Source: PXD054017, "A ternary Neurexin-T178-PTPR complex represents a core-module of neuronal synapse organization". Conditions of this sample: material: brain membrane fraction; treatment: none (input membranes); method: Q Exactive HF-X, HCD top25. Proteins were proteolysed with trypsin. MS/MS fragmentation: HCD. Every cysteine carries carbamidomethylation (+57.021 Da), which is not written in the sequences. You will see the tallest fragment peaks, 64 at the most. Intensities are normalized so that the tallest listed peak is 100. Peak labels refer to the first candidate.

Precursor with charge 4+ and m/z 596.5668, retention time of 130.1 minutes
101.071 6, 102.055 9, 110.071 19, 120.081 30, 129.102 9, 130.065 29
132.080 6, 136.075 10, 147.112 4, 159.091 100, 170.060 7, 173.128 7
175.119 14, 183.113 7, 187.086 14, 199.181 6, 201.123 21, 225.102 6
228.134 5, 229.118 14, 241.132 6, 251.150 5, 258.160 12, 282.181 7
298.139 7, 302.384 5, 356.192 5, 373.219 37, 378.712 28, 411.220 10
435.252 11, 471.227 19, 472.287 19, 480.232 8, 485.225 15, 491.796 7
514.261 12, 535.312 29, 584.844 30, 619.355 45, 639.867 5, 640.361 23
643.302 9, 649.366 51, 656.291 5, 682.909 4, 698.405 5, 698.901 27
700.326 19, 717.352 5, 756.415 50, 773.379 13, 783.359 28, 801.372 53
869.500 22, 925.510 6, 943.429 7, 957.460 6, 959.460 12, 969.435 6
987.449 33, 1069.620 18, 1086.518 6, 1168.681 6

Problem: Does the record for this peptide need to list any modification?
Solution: Yes (deamidation on Q10).

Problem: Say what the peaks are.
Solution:
175.119: y1
373.219: y3
472.287: y4
619.355: y5
756.415: y6
378.712: y6 2+
869.500: y7
435.252: y7 2+
491.796: y8 2+
1069.620: y9
535.312: y9 2+
1168.681: y10
584.844: y10 2+
649.366: y11 2+
698.901: y12 2+
514.261: b4
643.302: b5
700.326: b6
801.372: b7
987.449: b8
1086.518: b9
258.160: y2-H2O
356.192: y3-NH3
228.134: y4-NH3 2+
640.361: y11-H2O 2+
783.359: b7-H2O
969.435: b8-H2O
485.225: b8-H2O 2+
773.379: a7
959.460: a8
173.128: SL-CO internal
183.113: SL-H2O internal
201.123: SL internal
229.118: VQ[Deamidated] internal
251.150: LH internal
102.055: imm E
110.071: imm H
120.081: imm F
159.091: imm W

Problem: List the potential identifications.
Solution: LREDEGTWVQ[Deamidated]VSLLHFVPTR
Assignment confidence: almost certain, 98%